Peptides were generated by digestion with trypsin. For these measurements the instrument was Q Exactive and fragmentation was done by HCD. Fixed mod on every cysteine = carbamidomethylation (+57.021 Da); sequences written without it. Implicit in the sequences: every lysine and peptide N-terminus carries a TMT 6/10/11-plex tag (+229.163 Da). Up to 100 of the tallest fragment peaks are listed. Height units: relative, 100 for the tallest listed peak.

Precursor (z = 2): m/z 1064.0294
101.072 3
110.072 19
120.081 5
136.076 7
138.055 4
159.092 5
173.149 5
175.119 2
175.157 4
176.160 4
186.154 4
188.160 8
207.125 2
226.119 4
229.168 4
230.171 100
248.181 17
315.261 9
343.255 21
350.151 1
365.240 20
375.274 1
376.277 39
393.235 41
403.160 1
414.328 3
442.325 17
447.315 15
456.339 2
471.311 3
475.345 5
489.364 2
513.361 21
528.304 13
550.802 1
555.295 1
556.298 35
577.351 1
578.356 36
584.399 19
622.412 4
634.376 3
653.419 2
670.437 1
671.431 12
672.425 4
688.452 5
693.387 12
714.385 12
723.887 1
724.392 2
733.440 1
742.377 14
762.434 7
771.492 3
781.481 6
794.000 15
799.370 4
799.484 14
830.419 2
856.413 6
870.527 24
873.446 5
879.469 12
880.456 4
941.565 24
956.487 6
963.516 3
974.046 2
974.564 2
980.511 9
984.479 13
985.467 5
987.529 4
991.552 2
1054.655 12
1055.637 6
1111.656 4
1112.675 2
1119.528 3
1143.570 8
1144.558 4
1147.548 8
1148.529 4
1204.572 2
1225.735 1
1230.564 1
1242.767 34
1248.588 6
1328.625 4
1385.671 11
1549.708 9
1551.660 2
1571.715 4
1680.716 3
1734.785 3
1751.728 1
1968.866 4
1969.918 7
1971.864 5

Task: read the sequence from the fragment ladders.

Precursor: m/z 1064.0294; charge: 2+; neutral mass: 2126.044 Da.

Beginning at water plus a proton (19.018), read the y ions from the C-terminus:
y1 376.277: +357.259 = K(+229.16)
y2 447.315: +71.038 = A
y3 578.356: +131.041 = M
y4 693.387: +115.031 = D
y5 879.469: +186.082 = W
y6 980.511: +101.042 = T
y7 1143.570: +163.059 = Y
y? 1385.671: +242.101 = a gap (could be N + Q, in either order)
Between the last y ion and the whole peptide (MH+): 741.38 = residues not identified by this step

Take a proton (1.007) as the start and read the b series from the N-terminus:
b1 393.235: +392.228 = Y with the terminal +229.16
b2 556.298: +163.063 = Y
b3 742.377: +186.079 = W
b? 856.413: +114.036 = a gap consistent with N, or G + G
b? 984.479: +128.066 = Q
b? 1147.548: +163.069 = Y
b? 1248.588: +101.040 = T
b? 1549.708: +301.120 = a gap (could be D + W, in either order)
How far from the last b ion to MH+ minus water? 559.33 = residues not identified by this step

What the steps support is YYW[gap 114.036]QYTWDMAK; they leave the rest open.

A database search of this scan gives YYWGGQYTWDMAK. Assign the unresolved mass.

The gap of 114.036 is GG, calculated 114.043.
Peptide mass: 2126.034 Da (calculated).

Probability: 99%
Fragment matches:
  101.072 Q immonium
  136.076 Y immonium
  159.092 W immonium
  230.171 intact tag
  365.240 a1
  376.277 y1
  393.235 b1
  403.160 internal TWD
  447.315 y2
  528.304 a2
  556.298 b2
  578.356 y3
  693.387 y4
  714.385 a3
  742.377 b3
  856.413 b5
  879.469 y5
  956.487 a6
  980.511 y6
  984.479 b6
  1143.570 y7
  1147.548 b7
  1230.564 b8-18
  1248.588 b8
  1385.671 y10
  1549.708 b10
  1680.716 b11
  1734.785 y12